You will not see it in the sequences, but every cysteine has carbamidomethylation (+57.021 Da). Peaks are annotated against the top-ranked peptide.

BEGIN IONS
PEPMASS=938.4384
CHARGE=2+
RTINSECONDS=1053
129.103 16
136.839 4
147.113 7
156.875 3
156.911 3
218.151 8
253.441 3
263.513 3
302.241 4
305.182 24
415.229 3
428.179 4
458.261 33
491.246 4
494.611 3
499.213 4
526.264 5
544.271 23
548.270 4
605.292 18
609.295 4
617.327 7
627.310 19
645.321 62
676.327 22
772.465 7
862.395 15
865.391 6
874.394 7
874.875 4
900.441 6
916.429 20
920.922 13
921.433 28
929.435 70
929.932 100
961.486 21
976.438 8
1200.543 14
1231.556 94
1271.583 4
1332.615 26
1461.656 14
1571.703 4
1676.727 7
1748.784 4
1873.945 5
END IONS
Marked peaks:
147.113 y1
218.151 y2
305.182 y3
491.246 y5
548.270 y6
605.292 y7
676.327 y8
862.395 y10
976.438 y11
1231.556 y14
1332.615 y15
1461.656 y16
1676.727 y19
874.394 y20^2
415.229 b5
544.271 b6
645.321 b7
900.441 b10
1200.543 b13
1271.583 b14
1571.703 b18
865.391 b20^2
129.103 y1-H2O
526.264 b6-H2O
627.310 b7-H2O
617.327 a7
929.435 precursor-H2O^2
929.932 precursor-NH3^2
Peptide: KAGGTETPSANGEAGGGESAK - very strong
Modifications: none | Chemical formula: C74H122N24O33 | Mass error: +0.9 ppm | Bonds covered: 14 of 20 | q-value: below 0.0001 | From protein: DnaJ homolog subfamily B member 12 (Dnajb12, Q9QYI4) | Species: Mus musculus | Measured neutral mass: 1874.862 Da | Stretches of unproven order: G3-T5, P8-A10, G12-E13, G17-E18

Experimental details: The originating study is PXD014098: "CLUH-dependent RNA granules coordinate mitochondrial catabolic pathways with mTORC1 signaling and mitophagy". The sample derives from Mus musculus. Sample details: material: primary hepatocytes; genotype: liver-specific Cluh knockout. Digestion: trypsin. Fragmentation was carried out by HCD, with Q Exactive as the instrument.